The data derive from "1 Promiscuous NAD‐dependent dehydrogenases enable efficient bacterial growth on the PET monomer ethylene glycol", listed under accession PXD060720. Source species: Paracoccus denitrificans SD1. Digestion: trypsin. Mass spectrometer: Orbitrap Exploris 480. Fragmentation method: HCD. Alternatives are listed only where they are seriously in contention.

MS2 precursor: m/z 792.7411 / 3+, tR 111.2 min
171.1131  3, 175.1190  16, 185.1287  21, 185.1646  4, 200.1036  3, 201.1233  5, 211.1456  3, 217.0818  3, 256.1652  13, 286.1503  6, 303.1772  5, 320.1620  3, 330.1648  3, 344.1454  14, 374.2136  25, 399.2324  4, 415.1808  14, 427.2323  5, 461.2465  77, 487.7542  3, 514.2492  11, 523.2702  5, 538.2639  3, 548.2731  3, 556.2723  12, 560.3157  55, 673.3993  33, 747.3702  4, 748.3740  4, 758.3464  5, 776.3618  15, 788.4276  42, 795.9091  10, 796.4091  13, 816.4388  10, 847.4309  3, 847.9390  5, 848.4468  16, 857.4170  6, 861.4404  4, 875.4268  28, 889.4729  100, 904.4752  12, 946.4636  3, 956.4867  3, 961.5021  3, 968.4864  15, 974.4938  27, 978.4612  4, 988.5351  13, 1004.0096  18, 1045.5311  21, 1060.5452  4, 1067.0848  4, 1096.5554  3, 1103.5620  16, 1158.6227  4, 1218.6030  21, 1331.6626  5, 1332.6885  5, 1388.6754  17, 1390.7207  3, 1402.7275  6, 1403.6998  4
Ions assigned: 175.1190 = y1 +R | 303.1772 = y2 +Q | 374.2136 = y3 +A | 461.2465 = y4 +S | 560.3157 = y5 +V | 673.3993 = y6 +L | 788.4276 = y7 +D | 889.4729 = y8 +T | 988.5351 = y9 +V | 1103.5620 = y10 +D | 1218.6030 = y11 +D | 1331.6626 = y12 +L | 1402.7275 = y13 +A | 1060.5452 = y20++ | 200.1036 = b3 +GAA | 427.2323 = b6 +GGL | 556.2723 = b7 +E | 776.3618 = b9 +GY | 875.4268 = b10 +V | 974.4938 = b11 +V | 1045.5311 = b12 +A | 1158.6227 = b13 +L | 1388.6754 = b15 +DD | 286.1503 = y2-NH3 | 538.2639 = b7-H2O | 758.3464 = b9-H2O | 857.4170 = b10-H2O | 956.4867 = b11-H2O | 399.2324 = a6 | 847.4309 = a10 | 171.1131 = internal GL | 185.1287 = internal AL | 201.1233 = internal VT | 217.0818 = internal TD | 320.1620 = internal GYV | 330.1648 = internal TDL | 344.1454 = internal LDD | 415.1808 = internal ALDD
Top candidate: GAAGGLEGYVVALDDVTDLVSAQR (confidence 99%)
Mods: none
Calculated monoisotopic mass: 2375.1969 Da
Share of listed intensity explained: 78%
Source protein: histidine kinase (Pden_4128, A1B9J8)
Protein positions: 483-506
Neutral mass: 2375.201 Da
Residues whose order the peaks leave open: G1-A3, G5-L6, G8-Y9